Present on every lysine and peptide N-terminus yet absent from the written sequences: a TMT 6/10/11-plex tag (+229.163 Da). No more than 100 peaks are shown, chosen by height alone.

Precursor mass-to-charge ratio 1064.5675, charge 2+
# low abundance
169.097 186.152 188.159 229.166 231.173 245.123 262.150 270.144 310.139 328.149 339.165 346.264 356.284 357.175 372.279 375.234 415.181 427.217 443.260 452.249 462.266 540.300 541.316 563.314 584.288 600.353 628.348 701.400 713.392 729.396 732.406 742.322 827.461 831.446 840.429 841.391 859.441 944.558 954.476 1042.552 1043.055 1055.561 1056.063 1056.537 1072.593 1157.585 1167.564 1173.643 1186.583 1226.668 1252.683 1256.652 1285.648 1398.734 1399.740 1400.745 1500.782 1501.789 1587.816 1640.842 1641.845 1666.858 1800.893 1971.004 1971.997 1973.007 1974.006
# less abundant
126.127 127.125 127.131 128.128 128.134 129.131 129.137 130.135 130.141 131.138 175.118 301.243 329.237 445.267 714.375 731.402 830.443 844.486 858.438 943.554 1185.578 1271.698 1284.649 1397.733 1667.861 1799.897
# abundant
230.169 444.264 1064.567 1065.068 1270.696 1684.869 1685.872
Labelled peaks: 126.13 (tag reporter), 127.13 (tag reporter), 127.13 (tag reporter), 128.13 (tag reporter), 128.13 (tag reporter), 129.13 (tag reporter), 129.14 (tag reporter), 130.14 (tag reporter), 130.14 (tag reporter), 131.14 (tag reporter), 169.10 (internal-PA), 175.12 (y1), 230.17 (tag ion), 231.17 (tag ion 13C), 245.12 (y2-NH3), 262.15 (y2), 270.14 (internal-PAT), 301.24 (a1), 310.14 (internal-TEP-H2O), 328.15 (internal-TEP), 329.24 (b1), 357.18 (internal-PATS), 375.23 (y3), 415.18 (internal-PSTE), 427.22 (internal-PTEV), 444.26 (b2), 445.27 (b2 13C), 462.27 (y4), 540.30 (internal-PTEVI), 541.32 (b3), 563.31 (y5), 600.35 (a4), 628.35 (b4), 701.40 (a5), 713.39 (y7-H2O), 714.38 (y7-NH3), 729.40 (b5), 731.40 (y7), 732.41 (y7 13C), 827.46 (y8-NH3), 830.44 (a6), 831.45 (a6 13C), 840.43 (b6-H2O), 844.49 (y8), 858.44 (b6), 859.44 (b6 13C), 943.55 (y9), 944.56 (y9 13C), 1055.56 (parent-H2O(2+)), 1056.06 (parent-H2O(2+) 13C), 1056.54 (b8), 1064.57 (parent(2+)), 1065.07 (parent(2+) 13C), 1072.59 (y10), 1157.59 (a9), 1167.56 (b9-H2O), 1173.64 (y11), 1185.58 (b9), 1186.58 (b9 13C), 1252.68 (y12-H2O), 1256.65 (a10), 1270.70 (y12), 1271.70 (y12 13C), 1284.65 (b10), 1285.65 (b10 13C), 1397.73 (b11), 1398.73 (b11 13C), 1399.74 (y13), 1400.75 (y13 13C), 1500.78 (y14), 1501.79 (y14 13C), 1587.82 (y15), 1666.86 (b14), 1667.86 (b14 13C), 1684.87 (y16), 1685.87 (y16 13C), 1799.90 (y17), 1800.89 (y17 13C)
Sequence: VDPSTEPTEVIPATSISR 0.99
Modified residues: only the fixed ones
Formula: C89[13C]4H155N22[15N]O33
Calculated monoisotopic mass: 2127.1262 Da
Precursor mass error: -2.7 ppm
Matched intensity: 93%
Precursor neutral mass: 2127.120 Da

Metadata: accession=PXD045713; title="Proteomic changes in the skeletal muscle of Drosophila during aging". This sample is of Drosophila melanogaster origin. Conditions of this sample: run type: fraction series; strain: w1118; material: thorax (skeletal muscle), male; mixed conditions: age 1 week and 8 weeks; fraction: 5. The proteins underwent trypsin digestion. Spectra were acquired by HCD fragmentation; the instrument was Orbitrap Fusion.